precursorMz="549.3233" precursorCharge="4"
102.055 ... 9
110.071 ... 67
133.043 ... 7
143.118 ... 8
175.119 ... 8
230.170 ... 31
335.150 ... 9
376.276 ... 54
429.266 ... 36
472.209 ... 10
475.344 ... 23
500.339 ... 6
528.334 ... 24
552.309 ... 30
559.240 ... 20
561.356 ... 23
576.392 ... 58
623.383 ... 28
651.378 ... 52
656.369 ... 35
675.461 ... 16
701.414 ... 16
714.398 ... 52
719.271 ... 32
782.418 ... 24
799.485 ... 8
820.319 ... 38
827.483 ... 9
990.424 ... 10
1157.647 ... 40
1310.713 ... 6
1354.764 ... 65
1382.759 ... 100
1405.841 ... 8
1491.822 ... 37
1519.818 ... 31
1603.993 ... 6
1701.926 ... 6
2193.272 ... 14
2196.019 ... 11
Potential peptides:
1. AVAREESGK[+229.1629]PGAHVTVK[+229.1629] [probable]
PTMs: a TMT 6/10/11-plex tag on K9 and a TMT 6/10/11-plex tag on K17; Elemental formula: C90[13C]8H166N26[15N]2O28; Precursor mass error: +0.2 ppm; Matched intensity: 54%; Backbone bonds with an ion: 7 of 16; Protein: Heterogeneous nuclear ribonucleoproteins A2/B1 (HNRNPA2B1, P22626); Protein positions: 96-112; Stretches of unproven order: A1-K9, P10-G11
Peak assignments:
- y1+, 376.276
- y2+, 475.344
- y3+, 576.392
- y4+, 675.461
- b9+, 1157.647
- b11++, 656.369
- b12+, 1382.759
- b13+, 1519.818
- b15-H2O+, 1701.926
- a2+, 143.118
- a12+, 1354.764
- a13+, 1491.822
- imm(E), 102.055
- imm(H), 110.071
- cleaved tag, 230.170

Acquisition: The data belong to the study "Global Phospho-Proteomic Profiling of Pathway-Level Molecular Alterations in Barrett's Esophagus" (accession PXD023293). Sample: Homo sapiens. Sample details: material: esophageal biopsy; multiplexed: Barrett's esophagus, paired adjacent normal and non-Barrett's control biopsies. Digestion: trypsin. Acquisition was done on Q Exactive HF-X. Where isotope peaks gave a fragment's charge, it was converted to its singly charged m/z.